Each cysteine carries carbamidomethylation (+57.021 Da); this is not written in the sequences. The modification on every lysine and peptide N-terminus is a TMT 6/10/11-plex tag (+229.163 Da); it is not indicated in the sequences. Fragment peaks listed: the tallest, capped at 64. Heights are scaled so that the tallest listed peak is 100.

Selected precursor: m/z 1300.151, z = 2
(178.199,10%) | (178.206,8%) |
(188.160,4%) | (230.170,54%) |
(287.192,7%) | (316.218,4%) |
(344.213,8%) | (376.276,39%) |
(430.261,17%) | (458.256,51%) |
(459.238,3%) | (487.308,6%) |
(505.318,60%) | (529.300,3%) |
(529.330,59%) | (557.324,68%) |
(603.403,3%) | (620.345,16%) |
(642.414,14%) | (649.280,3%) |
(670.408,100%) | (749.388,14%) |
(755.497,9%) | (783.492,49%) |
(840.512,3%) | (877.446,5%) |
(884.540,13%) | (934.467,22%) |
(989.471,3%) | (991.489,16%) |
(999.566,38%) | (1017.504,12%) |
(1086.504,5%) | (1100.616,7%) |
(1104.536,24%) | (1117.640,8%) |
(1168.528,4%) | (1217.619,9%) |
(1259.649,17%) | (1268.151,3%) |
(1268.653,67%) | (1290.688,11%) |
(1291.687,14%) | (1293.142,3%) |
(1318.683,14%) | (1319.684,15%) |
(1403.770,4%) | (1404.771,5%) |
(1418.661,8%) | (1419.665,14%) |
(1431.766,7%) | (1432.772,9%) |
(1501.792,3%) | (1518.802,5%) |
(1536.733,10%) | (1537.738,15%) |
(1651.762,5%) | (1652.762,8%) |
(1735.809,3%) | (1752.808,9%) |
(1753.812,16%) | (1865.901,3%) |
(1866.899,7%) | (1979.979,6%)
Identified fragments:
cleaved tag	230.170
b1	287.192
a2	316.218
b2	344.213
y1	376.276
a3	430.261
b3	458.256
y2-H2O	487.308
y2	505.318
a4	529.330
b4	557.324
y3	620.345
a5	642.414
b5	670.408
y4	749.388
a6	755.497
b6	783.492
y5	877.446
b7	884.540
y6	934.467
b8	999.566
y7-CH4SO	1017.504
b9	1100.616
y8-CH4SO	1104.536
y8	1168.528
y9-CH4SO	1217.619
prec-CH4SO 2+	1268.151
a10	1290.688
a10 iso1	1291.687
b10	1318.683
b10 iso1	1319.684
a11	1403.770
a11 iso1	1404.771
b11	1431.766
b11 iso1	1432.772
b12	1518.802
y11-CH4SO	1536.733
y11-CH4SO iso1	1537.738
y12-CH4SO	1651.762
y12-CH4SO iso1	1652.762
y13-CH4SO	1752.808
y13-CH4SO iso1	1753.812
y14-CH4SO	1865.901
Peptide: GGNVLITDTW(diox)ISM(ox)GQEDEK [90%]
Mods: dioxidation on W10 and oxidation on M13
Formula: C105[13C]8H181N25[15N]2O40S
Monoisotopic mass: 2598.2889 Da
Intensity explained: 81%
Source protein: Ornithine transcarbamylase, mitochondrial (Otc, P11725)
Taxon: Mus musculus

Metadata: Biological source: Mus musculus. Conditions of this sample: run type: fraction series; material: liver; genotype: Hlcs floxed; time: 24 h fasted; tmt mix: eGFP-injected control and iCre-injected Hlcs liver knockout; fraction: 1. Cleaved with trypsin. Tandem mass spectra were obtained on Orbitrap Fusion Lumos by means of HCD fragmentation.